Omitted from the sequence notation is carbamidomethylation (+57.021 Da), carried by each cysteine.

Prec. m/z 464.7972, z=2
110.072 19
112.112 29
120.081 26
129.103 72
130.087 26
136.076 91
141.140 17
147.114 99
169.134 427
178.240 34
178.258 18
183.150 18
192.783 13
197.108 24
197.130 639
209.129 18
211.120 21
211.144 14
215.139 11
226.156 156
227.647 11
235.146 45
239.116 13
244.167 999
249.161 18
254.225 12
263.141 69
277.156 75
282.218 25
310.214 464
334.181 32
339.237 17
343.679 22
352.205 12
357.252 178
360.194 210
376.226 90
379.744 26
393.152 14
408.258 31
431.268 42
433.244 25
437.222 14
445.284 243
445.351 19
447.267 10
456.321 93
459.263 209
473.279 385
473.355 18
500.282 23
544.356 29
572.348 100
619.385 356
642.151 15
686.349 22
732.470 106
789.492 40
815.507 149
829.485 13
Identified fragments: 147.114 = y1 | 244.167 = y2 | 357.252 = y3 | 456.321 = y4 | 619.385 = y5 | 732.470 = y6 | 789.492 = y7 | 197.130 = b2 | 310.214 = b3 | 473.279 = b4 | 572.348 = b5 | 129.103 = y1-H2O | 130.087 = y1-NH3 | 226.156 = y2-H2O | 112.112 = a1 | 169.134 = a2 | 282.218 = a3 | 445.284 = a4 | 544.356 = a5 | 183.150 = internal-LP-CO | 211.144 = internal-LP | 235.146 = internal-YV-CO | 249.161 = internal-LY-CO | 263.141 = internal-YV | 277.156 = internal-LY | 376.226 = internal-LYV | 433.244 = internal-GLYV | 136.076 = imm Y
Potential peptides:
* [Delta:H(2)C(2)]-LGLYVLPK - 90%
PTMs: an acetaldehyde adduct on the N-terminus; Precursor mass error: +0.5 ppm; Matched intensity: 81%; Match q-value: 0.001; Protein's organism: Caenorhabditis elegans; Order taken from the database: none

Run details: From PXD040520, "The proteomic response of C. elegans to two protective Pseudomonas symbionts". Derived from Caenorhabditis elegans. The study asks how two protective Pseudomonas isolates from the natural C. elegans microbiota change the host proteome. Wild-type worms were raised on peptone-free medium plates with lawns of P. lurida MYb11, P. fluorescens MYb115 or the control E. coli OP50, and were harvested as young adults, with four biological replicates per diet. About 1,500 worms per replicate were lysed with SDS/guanidinium buffer, sonicated with glass beads, reduced, alkylated and digested by SP3. Label-free DDA HCD nanoLC-MS/MS used a 2 h gradient on a 50 cm C18 column with an Orbitrap Fusion Lumos. Recorded for this sample: material: whole body; genotype: wild type; treatment: Pseudomonas lurida MYb11; time: 12 h post L4 (young adult); medium: peptone-free medium plates. Digested with trypsin. Measured on Orbitrap Fusion Lumos (HCD).